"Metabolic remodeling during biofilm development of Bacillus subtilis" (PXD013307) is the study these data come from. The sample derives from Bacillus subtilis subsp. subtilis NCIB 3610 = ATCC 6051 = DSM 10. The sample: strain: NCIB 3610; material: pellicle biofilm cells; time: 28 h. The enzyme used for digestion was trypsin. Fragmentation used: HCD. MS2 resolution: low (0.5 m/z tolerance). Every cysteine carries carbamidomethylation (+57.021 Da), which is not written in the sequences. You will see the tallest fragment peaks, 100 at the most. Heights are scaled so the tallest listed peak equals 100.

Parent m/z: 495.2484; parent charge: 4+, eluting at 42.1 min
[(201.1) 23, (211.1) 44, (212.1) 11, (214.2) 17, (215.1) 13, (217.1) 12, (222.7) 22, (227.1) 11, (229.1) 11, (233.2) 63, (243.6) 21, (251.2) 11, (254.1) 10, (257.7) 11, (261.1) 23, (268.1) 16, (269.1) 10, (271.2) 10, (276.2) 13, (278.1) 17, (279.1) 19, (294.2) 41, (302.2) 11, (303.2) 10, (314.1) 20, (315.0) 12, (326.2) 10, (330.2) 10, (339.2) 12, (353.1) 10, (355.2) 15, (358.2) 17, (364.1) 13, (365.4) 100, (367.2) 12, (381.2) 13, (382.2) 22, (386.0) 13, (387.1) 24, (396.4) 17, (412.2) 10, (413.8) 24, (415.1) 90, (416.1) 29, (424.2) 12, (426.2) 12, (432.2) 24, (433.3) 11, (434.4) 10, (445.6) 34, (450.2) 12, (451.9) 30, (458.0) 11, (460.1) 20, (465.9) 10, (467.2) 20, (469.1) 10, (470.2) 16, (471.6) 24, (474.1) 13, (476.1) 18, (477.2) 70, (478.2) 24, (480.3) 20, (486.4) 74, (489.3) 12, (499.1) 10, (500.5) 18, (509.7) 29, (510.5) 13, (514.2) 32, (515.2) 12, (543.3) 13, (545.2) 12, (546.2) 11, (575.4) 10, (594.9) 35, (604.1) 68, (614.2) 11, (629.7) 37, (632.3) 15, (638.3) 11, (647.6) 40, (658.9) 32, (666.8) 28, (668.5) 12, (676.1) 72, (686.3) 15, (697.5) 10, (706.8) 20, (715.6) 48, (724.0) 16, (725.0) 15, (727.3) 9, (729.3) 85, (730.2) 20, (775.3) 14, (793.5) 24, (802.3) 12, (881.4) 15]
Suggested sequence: PLFGVNGSGMHCNLSLFK
Match confidence: secure
Chemical formula: C88H136N24O24S2
Theoretical neutral mass: 1976.9601 Da
Precursor mass error: +2.2 ppm
Explained intensity: 22%
Bond coverage: 11 of 17
From protein: Glutamine synthetase (glnA, P12425)
Organism: Bacillus subtilis
Stretches of unproven order: P1-L2, G4-V5, M10-H11, L14-L16, F17-K18
Assigned peaks:
211.1  b2
294.2  y2
358.2  b3
415.1  b4 or b9 2+
514.2  b5
515.2  b5 M+1
575.4  y9 2+
604.1  y10 2+
629.7  b12 2+
647.6  y11 2+
676.1  y12 2+
686.3  b13 2+
881.4  y7